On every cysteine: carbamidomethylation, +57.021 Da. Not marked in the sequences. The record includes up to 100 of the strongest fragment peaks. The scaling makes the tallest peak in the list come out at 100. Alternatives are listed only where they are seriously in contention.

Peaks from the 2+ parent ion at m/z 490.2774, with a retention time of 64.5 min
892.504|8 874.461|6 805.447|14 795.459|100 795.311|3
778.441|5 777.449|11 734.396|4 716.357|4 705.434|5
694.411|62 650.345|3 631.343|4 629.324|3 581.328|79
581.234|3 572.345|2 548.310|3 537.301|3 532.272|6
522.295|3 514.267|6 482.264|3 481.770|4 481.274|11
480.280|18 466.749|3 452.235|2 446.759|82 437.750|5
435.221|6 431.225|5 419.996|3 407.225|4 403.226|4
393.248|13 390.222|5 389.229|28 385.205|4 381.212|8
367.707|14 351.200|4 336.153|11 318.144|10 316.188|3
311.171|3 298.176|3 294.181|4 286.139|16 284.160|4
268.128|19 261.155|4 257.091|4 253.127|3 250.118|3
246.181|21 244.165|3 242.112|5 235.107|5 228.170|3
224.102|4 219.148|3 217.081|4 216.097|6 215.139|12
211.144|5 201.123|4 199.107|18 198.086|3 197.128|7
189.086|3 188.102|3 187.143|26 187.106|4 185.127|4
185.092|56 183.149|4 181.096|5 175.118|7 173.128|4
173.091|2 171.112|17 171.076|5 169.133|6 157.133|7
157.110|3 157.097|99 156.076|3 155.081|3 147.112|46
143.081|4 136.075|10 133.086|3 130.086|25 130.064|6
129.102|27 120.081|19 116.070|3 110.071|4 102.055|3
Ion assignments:
147.11  y1+ +K
246.18  y2+ +V
393.25  y3+ +F
480.28  y4+ +S
581.33  y5+ +T
694.41  y6+ +L
795.46  y7+ +T
892.50  y8+ +P
446.76  y8++
185.09  b2+ +SP
286.14  b3+ +T
129.10  y1-H2O+
130.09  y1-NH3+
228.17  y2-H2O+
777.45  y7-H2O+
389.23  y7-H2O++
437.75  y8-H2O++
268.13  b3-H2O+
381.21  b4-H2O+
482.26  b5-H2O+
716.36  b7-H2O+
157.10  a2+
481.27  precursor-H2O++
171.08  internal TS-H2O
171.11  internal PT-CO
181.10  internal PT-H2O
187.14  internal TL-CO
189.09  internal TS
197.13  internal TL-H2O
199.11  internal PT
215.14  internal TL
235.11  internal SF
298.18  internal TLT-H2O
316.19  internal TLT
318.14  internal TSF-H2O
336.15  internal TSF
435.22  internal TSFV
120.08  F immonium
Peptide matches:
  SPTLTSFVK - 99%
Modified residues: none
Calculated mass: 978.5386 Da
Error: +1.7 ppm
Explained intensity: 77%
From protein: Fumarylacetoacetase (Mp_3g04940, A0AAF6AXJ0)
Residues: 2-10
Species: Marchantia polymorpha
Measured neutral mass: 978.540 Da

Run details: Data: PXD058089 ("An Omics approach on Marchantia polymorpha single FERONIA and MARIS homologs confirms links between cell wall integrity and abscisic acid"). Origin (species): Marchantia polymorpha. Sample conditions: run type: fraction series; material: thallus with rhizoids; pooled conditions: Tak-1, Tak-2, Mpfer-1, Mpmri-1; extract: strong cation exchange fractionation; fraction: SCX fraction 6. Proteins were digested with trypsin. Setup: Q Exactive Plus, HCD.